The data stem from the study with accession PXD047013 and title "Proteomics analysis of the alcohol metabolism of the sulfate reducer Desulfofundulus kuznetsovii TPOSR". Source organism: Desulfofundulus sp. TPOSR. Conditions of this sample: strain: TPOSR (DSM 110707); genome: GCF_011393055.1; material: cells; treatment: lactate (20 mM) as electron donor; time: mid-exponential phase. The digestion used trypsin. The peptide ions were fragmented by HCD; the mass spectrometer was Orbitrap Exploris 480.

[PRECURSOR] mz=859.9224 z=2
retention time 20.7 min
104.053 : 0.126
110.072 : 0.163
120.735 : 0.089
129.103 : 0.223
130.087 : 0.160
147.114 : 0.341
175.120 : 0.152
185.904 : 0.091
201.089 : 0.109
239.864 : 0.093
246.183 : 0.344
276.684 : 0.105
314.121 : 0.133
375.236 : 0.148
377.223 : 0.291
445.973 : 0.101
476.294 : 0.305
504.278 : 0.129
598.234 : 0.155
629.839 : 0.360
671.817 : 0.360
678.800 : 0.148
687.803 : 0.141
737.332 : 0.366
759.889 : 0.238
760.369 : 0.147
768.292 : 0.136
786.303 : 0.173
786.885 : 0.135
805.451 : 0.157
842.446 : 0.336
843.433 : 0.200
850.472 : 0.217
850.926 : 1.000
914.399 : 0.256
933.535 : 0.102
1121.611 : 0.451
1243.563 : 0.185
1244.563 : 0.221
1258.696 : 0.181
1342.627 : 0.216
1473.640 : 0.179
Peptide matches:
- EAMEHGMKTVEVMVK, probability 99%
Molecular formula: C72H123N19O23S3 | Theoretical neutral mass: 1717.8201 Da | Precursor error: +5.9 ppm | Residues the ladder does not order: E1-A2, M3-E4, G6-M7, T9-E11
Marked peaks: 147.114 y1, 246.183 y2, 377.223 y3, 476.294 y4, 805.451 y7, 933.535 y8, 1121.611 y10, 1258.696 y11, 629.839 y11++, 759.889 y13++, 201.089 b2, 598.234 b5, 786.303 b7, 914.399 b8, 1243.563 b11, 1342.627 b12, 671.817 b12++, 1473.640 b13, 737.332 b13++, 129.103 y1-H2O, 130.087 y1-NH3, 786.885 y14-NH3++, 314.121 b3-H2O, 768.292 b7-H2O, 850.926 prec-H2O++, 104.053 imm. M, 110.072 imm. H, 1244.563 b11 isotope